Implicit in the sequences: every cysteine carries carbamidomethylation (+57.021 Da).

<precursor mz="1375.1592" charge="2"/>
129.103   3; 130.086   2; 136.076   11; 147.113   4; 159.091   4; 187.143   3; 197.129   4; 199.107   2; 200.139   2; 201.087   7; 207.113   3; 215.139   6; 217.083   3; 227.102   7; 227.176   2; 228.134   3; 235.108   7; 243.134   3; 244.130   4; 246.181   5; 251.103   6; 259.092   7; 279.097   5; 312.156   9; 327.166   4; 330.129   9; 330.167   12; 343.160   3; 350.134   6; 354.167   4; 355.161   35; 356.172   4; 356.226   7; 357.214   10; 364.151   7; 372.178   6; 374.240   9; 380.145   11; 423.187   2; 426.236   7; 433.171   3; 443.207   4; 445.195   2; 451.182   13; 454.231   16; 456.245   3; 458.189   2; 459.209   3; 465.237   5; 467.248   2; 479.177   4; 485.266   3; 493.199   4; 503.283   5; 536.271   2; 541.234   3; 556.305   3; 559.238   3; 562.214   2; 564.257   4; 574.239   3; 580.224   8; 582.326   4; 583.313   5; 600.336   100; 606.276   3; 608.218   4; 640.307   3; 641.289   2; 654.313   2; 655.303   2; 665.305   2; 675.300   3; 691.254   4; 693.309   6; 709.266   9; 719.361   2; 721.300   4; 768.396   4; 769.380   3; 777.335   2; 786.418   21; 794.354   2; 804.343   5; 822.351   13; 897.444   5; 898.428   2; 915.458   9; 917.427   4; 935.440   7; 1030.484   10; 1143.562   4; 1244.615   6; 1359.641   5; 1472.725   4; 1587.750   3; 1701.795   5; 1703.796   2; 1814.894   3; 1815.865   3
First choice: ITDYAEELLNDLDTLDEWPEQVK
Confidence: secure
PTMs: none
Chemical formula: C122H185N27O45
Monoisotopic mass: 2748.3018 Da
Share of listed intensity explained: 80%
Protein: Leucine--tRNA ligase (leuS, B4EV14)
Position in protein: 195-217
Taxon: Proteus mirabilis
Marked peaks:
y_1-18: 129.103
y_1-17: 130.086
imm. Y: 136.076
y_1: 147.113
imm. W: 159.091
a_2: 187.143
b_2-18: 197.129
internal-PE-28: 199.107
internal-LN-28: 200.139
internal-AE: 201.087
internal-YA-28: 207.113
b_2: 215.139
internal-TD: 217.083
internal-PE: 227.102
internal-LL: 227.176
internal-LN: 228.134
internal-YA: 235.108
internal-EL: 243.134
y_2: 246.181
internal-DY-28: 251.103
internal-EE: 259.092
internal-DY: 279.097
b_3-18: 312.156
internal-AEE: 330.129
b_3: 330.167
internal-LND: 343.160
internal-DYA: 350.134
internal-EEL-18: 354.167
internal-PEQ: 355.161
y_3-18: 356.226
y_3-17: 357.214
internal-YAE: 364.151
internal-EEL: 372.178
y_3: 374.240
internal-TDY: 380.145
internal-DLDT: 445.195
internal-TDYA: 451.182
internal-PEQV: 454.231
internal-LLND: 456.245
internal-NDLD: 458.189
internal-TLDE: 459.209
internal-DYAE: 479.177
y_4: 503.283
y_5-18: 582.326
y_5-17: 583.313
y_5: 600.336
b_6-18: 675.300
b_6: 693.309
y_6: 786.418
a_7: 794.354
b_7-18: 804.343
b_7: 822.351
y_7-18: 897.444
y_7-17: 898.428
y_7: 915.458
b_8-18: 917.427
b_8: 935.440
y_8: 1030.484
y_9: 1143.562
y_10: 1244.615
y_11: 1359.641
y_12: 1472.725
y_13: 1587.750
y_14: 1701.795
y_15: 1814.894

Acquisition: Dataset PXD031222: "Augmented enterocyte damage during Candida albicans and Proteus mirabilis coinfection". The study covers Candida albicans and Proteus mirabilis HI4320. The study asks why coinfection of enterocytes with Candida albicans and Proteus mirabilis causes more host cell damage than either microbe alone. For proteomics, P. mirabilis was grown in plain cell culture medium (KBM) or in Candida-conditioned KBM (CCM) for 5 h. Bacterial pellets (proteome) and supernatants (secretome) were analysed to compare hemolysin HpmA abundance. The sample: strain: HI4320; medium: KBM cell culture medium; treatment: none (unconditioned medium); time: 5 h. The digesting enzyme was trypsin. Recorded on Q Exactive HF.